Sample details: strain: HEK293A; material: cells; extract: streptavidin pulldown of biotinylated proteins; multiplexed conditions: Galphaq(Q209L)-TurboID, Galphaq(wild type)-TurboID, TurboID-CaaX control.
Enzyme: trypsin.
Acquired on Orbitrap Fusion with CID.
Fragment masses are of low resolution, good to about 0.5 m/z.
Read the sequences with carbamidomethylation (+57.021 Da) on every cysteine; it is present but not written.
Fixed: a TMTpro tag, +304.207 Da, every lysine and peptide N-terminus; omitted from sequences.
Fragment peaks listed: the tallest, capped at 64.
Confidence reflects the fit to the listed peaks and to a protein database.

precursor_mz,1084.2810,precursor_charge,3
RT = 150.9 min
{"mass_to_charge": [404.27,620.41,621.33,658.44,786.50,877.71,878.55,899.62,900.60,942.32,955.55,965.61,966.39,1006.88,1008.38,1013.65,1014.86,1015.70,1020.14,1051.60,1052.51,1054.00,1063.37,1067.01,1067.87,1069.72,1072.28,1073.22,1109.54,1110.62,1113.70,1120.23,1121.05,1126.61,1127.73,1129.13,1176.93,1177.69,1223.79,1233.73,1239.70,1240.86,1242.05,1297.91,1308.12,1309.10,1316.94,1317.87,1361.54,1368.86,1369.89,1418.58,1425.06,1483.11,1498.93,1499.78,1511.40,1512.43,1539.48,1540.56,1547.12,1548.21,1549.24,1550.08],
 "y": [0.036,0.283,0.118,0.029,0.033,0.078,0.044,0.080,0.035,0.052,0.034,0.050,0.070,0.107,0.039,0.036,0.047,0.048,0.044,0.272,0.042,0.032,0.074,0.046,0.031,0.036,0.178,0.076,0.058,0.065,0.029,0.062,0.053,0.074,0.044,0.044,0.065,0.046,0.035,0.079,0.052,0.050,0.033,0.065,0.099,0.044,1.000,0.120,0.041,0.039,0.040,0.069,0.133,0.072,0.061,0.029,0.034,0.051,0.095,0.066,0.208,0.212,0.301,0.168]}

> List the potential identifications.
VTDPYNDLVKEELNIIQGALELR (confidence 99%)

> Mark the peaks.
658.44 -> y6, 786.50 -> y7, 899.62 -> y8, 1126.61 -> y10, 1239.70 -> y11, 1368.86 -> y12, 965.61 -> y14^2, 1129.13 -> y17^2, 404.27 -> b1, 1109.54 -> b7, 942.32 -> b11^2, 1006.88 -> b12^2, 1176.93 -> b15^2, 1361.54 -> b19^2, 620.41 -> b3 or y11^2, 900.60 -> y8 isotope, 1127.73 -> y10 isotope, 1240.86 -> y11 isotope, 1369.89 -> y12 isotope

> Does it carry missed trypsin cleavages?
1, after K10.

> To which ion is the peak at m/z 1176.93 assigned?
m/z 1176.93 is labelled b15^2, which refers to the first 15 residues (VTDPYNDLVKEELNI), charge 2+.

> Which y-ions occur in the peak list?
y6, y7, y8, y10, y11, y12, y14 and y17.